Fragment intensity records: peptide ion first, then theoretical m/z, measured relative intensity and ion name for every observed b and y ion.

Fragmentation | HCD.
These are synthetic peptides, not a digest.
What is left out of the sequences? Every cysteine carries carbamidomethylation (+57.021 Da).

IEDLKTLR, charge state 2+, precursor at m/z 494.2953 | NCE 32
picco 175.119: 170 y1
picco 243.134: 270 b2
picco 259.176: 20 y4^2
picco 288.203: 60 y2
picco 315.719: 160 y5^2
picco 358.161: 320 b3
picco 373.232: 230 y6^2
picco 389.251: 340 y3
picco 437.753: 420 y7^2
picco 517.346: 410 y4
picco 630.430: 430 y5
picco 700.388: 20 b6
picco 745.457: 999 y6
picco 874.499: 649 y7

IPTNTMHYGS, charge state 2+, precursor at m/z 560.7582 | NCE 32
picco 106.050: 100 y1
picco 163.071: 40 y2
picco 211.144: 80 b2
picco 326.135: 100 y3
picco 398.195: 100 b7^2
picco 463.194: 240 y4
picco 504.216: 999 y9^2
picco 594.234: 40 y5
picco 658.323: 60 b6
picco 695.282: 130 y6
picco 795.382: 120 b7
picco 809.325: 320 y7
picco 910.372: 529 y8
picco 1007.425: 350 y9

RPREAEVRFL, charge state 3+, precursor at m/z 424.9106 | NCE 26
picco 132.102: 390 y1
picco 205.635: 200 b3^2
picco 254.161: 100 b2
picco 267.674: 30 y4^2
picco 270.156: 240 b4^2
picco 279.170: 120 y2
picco 332.195: 370 y5^2
picco 370.196: 509 b6^2
picco 419.730: 160 b7^2
picco 435.271: 130 y3
picco 510.285: 100 y8^2
picco 534.340: 609 y4
picco 558.812: 999 y9^2
picco 663.382: 300 y5
picco 734.420: 250 y6
picco 863.462: 110 y7

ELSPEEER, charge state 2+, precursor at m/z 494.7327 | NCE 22
picco 175.119: 20 y1
picco 243.134: 140 b2
picco 304.162: 80 y2
picco 330.153: 999 y5^2
picco 373.669: 440 y6^2
picco 433.204: 70 y3
picco 562.247: 50 y4
picco 659.299: 440 y5
picco 746.332: 310 y6

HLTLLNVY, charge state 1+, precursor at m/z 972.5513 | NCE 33
picco 251.150: 999 b2
picco 352.198: 529 b3
picco 465.282: 609 b4
picco 578.366: 430 b5
picco 692.409: 519 b6
picco 791.477: 380 b7

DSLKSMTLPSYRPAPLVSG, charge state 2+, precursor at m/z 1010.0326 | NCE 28
picco 316.150: 26 b3
picco 444.245: 77 b4
picco 472.277: 77 y5
picco 531.277: 128 b5
picco 640.366: 51 y7
picco 662.318: 102 b6
picco 763.365: 77 b7
picco 774.398: 26 b14^2
picco 796.468: 51 y8
picco 852.461: 256 y16^2
picco 876.450: 282 b8
picco 879.466: 77 b16^2
picco 909.003: 51 y17^2
picco 929.001: 205 b17^2
picco 952.519: 128 y18^2
picco 972.517: 77 b18^2
picco 1046.563: 51 y10
picco 1143.616: 999 y11
picco 1256.700: 154 y12
picco 1357.747: 179 y13
picco 1488.788: 51 y14
picco 1575.820: 102 y15

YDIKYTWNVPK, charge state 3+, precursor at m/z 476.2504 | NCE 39
picco 147.113: 210 y1
picco 244.166: 999 y2
picco 279.098: 110 b2
picco 343.234: 80 y3
picco 392.182: 20 b3
picco 457.277: 80 y4
picco 518.285: 20 y8^2
picco 520.277: 50 b4
picco 643.356: 50 y5
picco 683.340: 30 b5
picco 744.404: 80 y6
picco 784.388: 20 b6
picco 907.467: 80 y7
picco 1035.562: 20 y8

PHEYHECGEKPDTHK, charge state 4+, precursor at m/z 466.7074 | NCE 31
picco 147.113: 391 y1
picco 235.119: 966 b2
picco 284.172: 87 y2
picco 299.153: 423 y5^2
picco 332.646: 423 b5^2
picco 364.162: 228 b3
picco 385.219: 348 y3
picco 397.167: 195 b6^2
picco 446.535: 98 y11^3
picco 477.182: 87 b7^2
picco 500.246: 250 y4
picco 500.889: 119 y12^3
picco 505.693: 174 b8^2
picco 536.248: 304 y9^2
picco 543.904: 163 y13^3
picco 570.214: 228 b9^2
picco 573.239: 163 b14^3
picco 589.590: 999 y14^3
picco 597.299: 717 y5
picco 600.769: 239 y10^2
picco 634.262: 119 b10^2
picco 669.299: 141 y11^2
picco 750.830: 152 y12^2
picco 793.326: 152 b6
picco 815.352: 98 y13^2
picco 1139.421: 76 b9

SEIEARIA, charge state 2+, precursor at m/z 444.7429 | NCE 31
picco 203.139: 20 y2
picco 217.082: 589 b2
picco 330.166: 30 b3
picco 336.706: 40 y6^2
picco 359.240: 60 y3
picco 430.277: 559 y4
picco 559.320: 939 y5
picco 672.404: 999 y6
picco 686.347: 30 b6
picco 801.446: 20 y7

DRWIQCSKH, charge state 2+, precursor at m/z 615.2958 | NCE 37
picco 156.077: 999 y1
picco 272.135: 50 b2
picco 284.172: 20 y2
picco 458.215: 30 b3
picco 531.234: 20 y4
picco 557.782: 30 y8^2
picco 571.299: 50 b4
picco 699.357: 70 b5
picco 859.388: 30 b6
picco 946.420: 50 b7
picco 1074.515: 250 b8

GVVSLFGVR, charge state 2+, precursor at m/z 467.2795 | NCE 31
picco 157.097: 220 b2
picco 175.119: 80 y1
picco 256.166: 90 b3
picco 274.187: 20 y2
picco 296.184: 20 y5^2
picco 331.209: 140 y3
picco 343.198: 30 b4
picco 389.235: 20 y7^2
picco 478.277: 450 y4
picco 591.361: 320 y5
picco 660.372: 40 b7
picco 678.393: 999 y6
picco 759.440: 20 b8
picco 777.462: 569 y7

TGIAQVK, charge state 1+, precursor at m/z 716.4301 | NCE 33
picco 147.113: 250 y1
picco 159.076: 70 b2
picco 246.181: 300 y2
picco 272.160: 999 b3
picco 343.198: 729 b4
picco 374.240: 350 y3
picco 445.277: 759 y4
picco 471.256: 719 b5
picco 558.361: 90 y5
picco 570.325: 340 b6
picco 615.382: 90 y6

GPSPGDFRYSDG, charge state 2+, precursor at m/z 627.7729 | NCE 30
picco 155.081: 290 b2
picco 191.066: 30 y2
picco 242.114: 310 b3
picco 339.166: 30 b4
picco 507.220: 999 y9^2
picco 511.215: 10 b6
picco 532.743: 20 b10^2
picco 550.736: 60 y10^2
picco 590.257: 10 b11^2
picco 597.263: 30 y5
picco 599.262: 30 y11^2
picco 744.331: 180 y6
picco 859.358: 70 y7
picco 916.380: 160 y8
picco 1013.432: 480 y9
picco 1100.464: 200 y10

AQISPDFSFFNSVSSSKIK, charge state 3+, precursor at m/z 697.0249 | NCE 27
picco 147.113: 40 y1
picco 200.103: 929 b2
picco 260.197: 40 y2
picco 313.187: 140 b3
picco 388.292: 20 y3
picco 400.219: 60 b4
picco 475.324: 20 y4
picco 548.803: 20 y10^2
picco 562.356: 40 y5
picco 622.338: 10 y11^2
picco 649.388: 170 y6
picco 665.854: 30 y12^2
picco 739.388: 110 y13^2
picco 748.456: 70 y7
picco 796.901: 50 y14^2
picco 835.488: 100 y8
picco 845.428: 999 y15^2
picco 888.944: 799 y16^2
picco 945.486: 569 y17^2
picco 949.531: 150 y9
picco 993.468: 10 b9
picco 1096.600: 130 y10
picco 1243.668: 80 y11
picco 1330.700: 90 y12
picco 1477.769: 20 y13
picco 1592.796: 10 y14